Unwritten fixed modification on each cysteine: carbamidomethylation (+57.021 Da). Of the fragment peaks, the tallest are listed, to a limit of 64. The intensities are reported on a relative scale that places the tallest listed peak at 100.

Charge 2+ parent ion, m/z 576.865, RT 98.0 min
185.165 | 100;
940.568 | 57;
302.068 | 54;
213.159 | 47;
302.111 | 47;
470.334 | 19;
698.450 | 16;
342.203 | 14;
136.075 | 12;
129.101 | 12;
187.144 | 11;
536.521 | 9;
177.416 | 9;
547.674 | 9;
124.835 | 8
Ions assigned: 470.334 (y(4)) | 698.450 (y(6) +VE) | 940.568 (y(8) +EL) | 213.159 (b(2) +VI) | 342.203 (b(3) +E) | 129.101 (y(1)-18) | 185.165 (a(2))
Rank 1: VIELVEPLLK (0.90)
PTMs: none; Molecular formula: C55H97N11O15; Monoisotopic mass: 1151.7166 Da; Backbone bonds with an ion: 4 of 9; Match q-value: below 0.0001; Species: Liquorilactobacillus hordei; Precursor neutral mass: 1151.715 Da; Residues the ladder does not order: V1-I2, V5-E6, P7-K10

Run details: Recorded for this sample: organism: Liquorilactobacillus hordei; strain: TMW 1.1822; material: whole culture cells; treatment: none (single culture); time: 10 hour; medium: water kefir medium. The peptides result from digestion with trypsin. Instrument: Q Exactive HF, HCD.